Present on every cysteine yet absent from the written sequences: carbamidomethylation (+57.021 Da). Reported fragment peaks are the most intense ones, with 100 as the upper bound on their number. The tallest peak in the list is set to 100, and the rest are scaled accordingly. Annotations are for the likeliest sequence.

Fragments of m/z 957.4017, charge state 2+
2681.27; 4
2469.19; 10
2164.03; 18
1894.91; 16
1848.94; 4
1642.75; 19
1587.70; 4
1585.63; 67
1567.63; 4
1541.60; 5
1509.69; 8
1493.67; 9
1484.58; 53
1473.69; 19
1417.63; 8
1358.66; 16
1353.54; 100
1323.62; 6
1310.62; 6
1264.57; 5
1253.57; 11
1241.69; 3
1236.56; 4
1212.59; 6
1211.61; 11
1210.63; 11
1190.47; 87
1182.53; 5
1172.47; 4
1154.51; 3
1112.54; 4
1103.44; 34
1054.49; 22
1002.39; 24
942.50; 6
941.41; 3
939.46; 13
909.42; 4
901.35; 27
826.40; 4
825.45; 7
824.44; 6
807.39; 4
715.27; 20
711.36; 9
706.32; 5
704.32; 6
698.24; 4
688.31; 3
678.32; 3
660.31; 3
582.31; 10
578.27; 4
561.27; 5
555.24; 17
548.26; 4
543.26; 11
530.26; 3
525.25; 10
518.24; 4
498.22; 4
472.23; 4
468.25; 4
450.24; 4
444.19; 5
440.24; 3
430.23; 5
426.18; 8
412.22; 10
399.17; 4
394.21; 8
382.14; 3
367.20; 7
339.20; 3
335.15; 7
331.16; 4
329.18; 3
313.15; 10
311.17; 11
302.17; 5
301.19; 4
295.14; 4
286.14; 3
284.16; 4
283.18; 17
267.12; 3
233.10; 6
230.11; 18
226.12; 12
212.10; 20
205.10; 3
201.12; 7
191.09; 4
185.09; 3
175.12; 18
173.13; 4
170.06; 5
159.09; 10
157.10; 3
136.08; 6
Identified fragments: [(136.08, "imm. Y"), (159.09, "imm. W"), (173.13, "internal-TV-CO"), (175.12, "y_1"), (201.12, "internal-TV"), (205.10, "internal-TM-CO"), (212.10, "b_3-H2O"), (230.11, "b_3"), (233.10, "internal-TM"), (284.16, "internal-TVT-H2O"), (301.19, "a_4"), (302.17, "internal-TVT"), (311.17, "b_4-H2O"), (329.18, "b_4"), (335.15, "y_2"), (412.22, "b_5-H2O"), (430.23, "b_5"), (498.22, "y_3"), (543.26, "b_6-H2O"), (555.24, "y_4"), (561.27, "b_6"), (698.24, "y_5-NH3"), (706.32, "b_7-H2O"), (715.27, "y_5"), (901.35, "y_6"), (1002.39, "y_7"), (1103.44, "y_8"), (1172.47, "y_9-H2O"), (1190.47, "y_9"), (1353.54, "y_10"), (1484.58, "y_11"), (1567.63, "y_12-H2O"), (1585.63, "y_12")]
Best hit: AGTVTMYSTTWCGYCR
ID confidence: very high
Modifications: only the fixed ones | Elemental formula: C81H120N22O26S3 | Matched intensity: 57% | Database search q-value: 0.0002 | Order not fixed by the main ion series: A1-T3

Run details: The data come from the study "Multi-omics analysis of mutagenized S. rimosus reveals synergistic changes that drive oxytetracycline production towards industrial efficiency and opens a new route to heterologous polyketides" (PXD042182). organism=Streptomyces rimosus subsp. rimosus. Protein cleavage by trypsin. Data were collected on Q Exactive HF. Fragment m/z values are singly charged equivalents where a charge could be assigned, and as recorded otherwise.